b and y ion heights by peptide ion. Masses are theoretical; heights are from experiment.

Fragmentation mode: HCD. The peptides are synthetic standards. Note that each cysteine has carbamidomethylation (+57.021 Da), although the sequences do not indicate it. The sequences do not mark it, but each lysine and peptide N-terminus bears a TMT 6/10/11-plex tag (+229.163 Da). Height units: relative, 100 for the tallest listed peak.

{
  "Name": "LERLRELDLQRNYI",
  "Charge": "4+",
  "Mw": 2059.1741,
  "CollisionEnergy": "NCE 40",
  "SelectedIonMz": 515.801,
  "m_z": [418.917,806.452,693.368,342.880,627.872,499.298,343.254,472.297,132.102,565.309,314.703,371.245,456.612,530.302,551.332,589.346,748.443,299.866,295.165,570.359,684.414,449.295,716.899,380.575,513.817,643.700,660.357,921.479],
  "intensity": [100,22,17,13,13,11,9,9,8,7,6,6,6,6,6,6,6,5,4,4,4,3,3,2,2,2,2,2],
  "assignment": ["b8+++","y6+","y5+","b6+++","b8++","b10+++","b1+","b2+","y1+","y4+","b3++","b4++","b9+++","y12+++","b11+++","b12+++","b10++","b5+++","y2+","b7++","b9++","b5++","y11++","b7+++","b6++","b13+++","y10++","y7+"]
}

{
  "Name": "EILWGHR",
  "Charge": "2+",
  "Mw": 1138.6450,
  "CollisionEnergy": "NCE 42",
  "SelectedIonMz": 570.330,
  "m_z": [175.119,359.213,472.297,585.381,828.482,781.447,668.363,771.460,555.279,369.199,312.178],
  "intensity": [100,67,63,63,28,19,17,16,14,11,9],
  "assignment": ["y1+","b1+","b2+","b3+","b5+","y6+","y5+","b4+","y4+","y3+","y2+"]
}

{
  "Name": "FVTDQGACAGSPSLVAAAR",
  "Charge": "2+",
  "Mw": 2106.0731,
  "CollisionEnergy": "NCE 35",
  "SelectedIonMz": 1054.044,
  "m_z": [692.382,377.239,1415.706,476.307,1287.647,175.119,1631.781,784.468,948.499,928.521,1323.620,1530.733,577.355,820.440,877.462,1159.589,1730.849,999.558,388.230,1108.529,1230.626,1179.567,1236.588,487.299,871.500,317.193,246.156,600.383,1932.969,1620.789,1507.705,687.415,1719.857,1861.932],
  "intensity": [100,95,79,52,42,35,35,32,26,25,24,23,22,22,22,21,21,20,17,17,16,14,14,10,10,8,7,6,5,4,3,2,2,2],
  "assignment": ["b4+","b1+","y15+","b2+","y14+","y1+","y17+","y8+","b7+","y10+","b11+","y16+","b3+","b5+","b6+","y12+","y18+","y11+","y4+","b8+","y13+","b9+","b10+","y5+","y9+","y3+","y2+","y6+","b18+","b14+","b13+","y7+","b15+","b17+"]
}

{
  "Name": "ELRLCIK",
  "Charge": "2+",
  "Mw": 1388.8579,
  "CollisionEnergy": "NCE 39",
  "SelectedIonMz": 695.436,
  "m_z": [359.213,376.276,472.297,628.398,516.333,762.474,649.390,489.360,1031.660,741.482],
  "intensity": [100,59,42,34,30,24,21,16,13,9],
  "assignment": ["b1+","y1+","b2+","b3+","y6++","y4+","y3+","y2+","y6+","b4+"]
}

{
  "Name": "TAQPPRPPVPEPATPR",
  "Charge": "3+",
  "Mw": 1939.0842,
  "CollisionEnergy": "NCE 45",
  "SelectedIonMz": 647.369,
  "m_z": [530.314,541.309,402.255,1060.579,767.405,175.119,331.218,587.351,700.398,272.172,440.764,963.526,627.366,530.793,705.896,866.473,1216.680,373.219,489.290,670.352,748.925,784.443,805.444,384.206,444.257,635.877,1173.694,537.817,657.370,769.926,880.520,883.494],
  "intensity": [100,64,43,39,35,32,24,24,24,22,14,14,11,7,7,4,4,3,3,3,3,3,3,2,2,2,2,1,1,1,1,1],
  "assignment": ["b3+","y5+","b2+","y10+","y7+","y1+","b1+","b9++","b11++","y2+","b6++","y9+","b4+","y10++","y13++","y8+","y11+","y3+","b7++","y6+","b12++","b13++","y15++","y7++","y4+","b10++","b9+","b8++","y12++","y14++","b6+","b15++"]
}

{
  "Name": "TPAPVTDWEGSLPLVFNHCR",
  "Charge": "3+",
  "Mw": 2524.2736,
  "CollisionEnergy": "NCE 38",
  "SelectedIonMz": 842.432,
  "m_z": [1042.525,911.504,499.308,695.429,733.320,331.218,832.388,521.766,796.477,1299.663,586.251,1097.583,945.472,472.209,335.150,175.119,1155.609,1428.705,1242.641,416.698,473.240,1226.625,1370.679,367.164,578.308,596.361,1283.647,1483.763],
  "intensity": [100,89,73,41,30,26,22,20,16,16,13,12,10,9,8,7,6,6,5,4,4,4,4,2,2,2,2,2],
  "assignment": ["y8+","b7+","b3+","b5+","y5+","b1+","y6+","y8++","b6+","y11+","y4+","b8+","y7+","y3+","y2+","y1+","y9+","y12+","y10+","y6++","y7++","b9+","b11+","y5++","y9++","b4+","b10+","b12+"]
}

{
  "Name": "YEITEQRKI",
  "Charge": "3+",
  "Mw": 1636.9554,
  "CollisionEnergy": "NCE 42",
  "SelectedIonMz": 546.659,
  "m_z": [522.276,387.263,635.360,489.360,736.408,393.234,865.450,558.851,623.372,575.309,502.309,1003.610,323.234,993.509,1245.736,132.102,451.785,773.519],
  "intensity": [100,80,42,40,31,26,21,15,14,8,7,6,4,4,3,2,2,2],
  "assignment": ["b2+","y4++","b3+","y2+","b4+","b1+","b5+","y7++","y8++","b7++","y6++","y6+","y3++","b6+","y8+","y1+","y5++","y4+"]
}

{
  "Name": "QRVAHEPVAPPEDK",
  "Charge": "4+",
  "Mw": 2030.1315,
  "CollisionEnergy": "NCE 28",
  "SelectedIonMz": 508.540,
  "m_z": [609.351,407.729,573.833,717.398,406.570,359.203,475.772,491.303,349.868,382.891,620.345,376.276,438.921,524.298,443.248,814.451,411.251],
  "intensity": [100,90,21,17,14,11,11,9,7,6,6,5,5,4,3,2,1],
  "assignment": ["b9++","y5++","b8++","y4+","b9+++","y4++","b6++","y2+","b7+++","b8+++","y3+","y1+","b10+++","b7++","y6++","y5+","b5++"]
}

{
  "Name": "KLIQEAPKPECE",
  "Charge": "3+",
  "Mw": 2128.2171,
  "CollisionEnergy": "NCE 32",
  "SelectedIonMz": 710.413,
  "m_z": [535.852,571.371,988.497,407.302,471.331,534.186,350.760,798.526,308.091,1059.534,294.218,494.752,1070.697,1141.734,587.428,700.512,813.596,891.444,1188.577,1316.635,941.655,619.897,148.060,437.134,530.271,911.574,1429.719],
  "intensity": [100,70,48,46,44,37,36,26,21,14,11,10,10,10,8,8,7,6,5,5,4,3,2,2,2,2,1],
  "assignment": ["b5++","b6++","y6+","b3++","b4++","y4+","b2++","b8++","y2+","y7+","b1++","y6++","b5+","b6+","b1+","b2+","b3+","y5+","y8+","y9+","b4+","b7++","y1+","y3+","y7++","b10++","y10+"]
}

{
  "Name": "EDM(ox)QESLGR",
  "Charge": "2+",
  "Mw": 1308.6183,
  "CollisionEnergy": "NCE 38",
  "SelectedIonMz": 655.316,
  "m_z": [474.240,432.257,175.119,359.213,689.358,836.393,232.140,878.376,345.224,621.275,561.299,749.334,965.408,951.420],
  "intensity": [100,56,53,35,16,13,12,10,9,9,8,7,7,3],
  "assignment": ["b2+","y4+","y1+","b1+","y6+","y7+","y2+","b5+","y3+","b3+","y5+","b4+","b6+","y8+"]
}

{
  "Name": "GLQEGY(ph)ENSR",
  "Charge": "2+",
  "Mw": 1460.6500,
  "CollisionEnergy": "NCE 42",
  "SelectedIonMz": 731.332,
  "m_z": [287.192,175.119,528.334,400.276,714.398,376.194,657.377,262.151,805.288,957.428,1287.546,505.237,1086.471,1175.473,1200.514,934.330,748.266],
  "intensity": [100,90,80,78,68,59,53,48,33,18,16,11,11,7,7,4,3],
  "assignment": ["b1+","y1+","b3+","b2+","b5+","y3+","b4+","y2+","y6+","b6+","b9+","y4+","b7+","y9+","b8+","y7+","y5+"]
}

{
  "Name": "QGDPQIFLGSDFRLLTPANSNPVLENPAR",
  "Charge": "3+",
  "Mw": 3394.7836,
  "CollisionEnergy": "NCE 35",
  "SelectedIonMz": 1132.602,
  "m_z": [530.277,1005.050,1433.764,1378.707,457.252,1387.706,358.229,868.473,175.119,755.389,895.500,1009.543,1015.541,1264.666,343.209,1128.625,1251.153,415.250,845.941,959.025,1134.590,1479.755,1096.575,1185.646,1191.132,1321.208,1519.788,120.081,699.378,902.483,931.516,1062.563,1210.617,1349.214,1470.277,1592.839,1611.343,1705.923,586.294,627.330,689.857,1093.594,1150.615,1194.131,1527.298,1575.825],
  "intensity": [100,64,60,16,14,14,10,10,9,9,8,8,7,7,6,6,6,4,4,4,4,4,3,3,3,3,3,2,2,2,2,2,2,2,2,2,2,2,1,1,1,1,1,1,1,1],
  "assignment": ["b3+","y18++","y26++","y13+","y4+","b11+","b1+","b6+","y1+","b5+","y8+","y9+","b7+","y23++","y3+","b8+","b21++","b2+","b13++","b15++","y21++","y14+","y10+","b9+","y22++","y24++","y28++","immonium F","y6+","b14++","y17++","y19++","y11+","b23++","b25++","y15+","b28++","y16+","y5+","b4+","y13++","b18++","b19++","b20++","b26++","b27++"]
}

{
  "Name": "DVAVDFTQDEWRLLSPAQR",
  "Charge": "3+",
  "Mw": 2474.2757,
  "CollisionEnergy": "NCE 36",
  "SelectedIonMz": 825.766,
  "m_z": [729.398,175.119,628.349,563.828,345.197,873.950,515.303,784.468,444.266,614.371,1151.089,558.299,671.383,1220.600,471.267,876.466,1016.516,959.499,846.415,1066.050,1087.060,977.514,1003.015,931.463,902.957,980.997],
  "intensity": [100,99,66,64,57,50,38,35,32,32,27,25,25,25,24,23,20,18,16,16,16,15,15,14,11,11],
  "assignment": ["b5+","y1+","y10++","y9++","b1+","y14++","b3+","y7+","b2+","b4+","b18++","y5+","y6+","b9+","y4+","b6+","y17++","b14++","b12++","y18++","b17++","b7+","b15++","y15++","b13++","y16++"]
}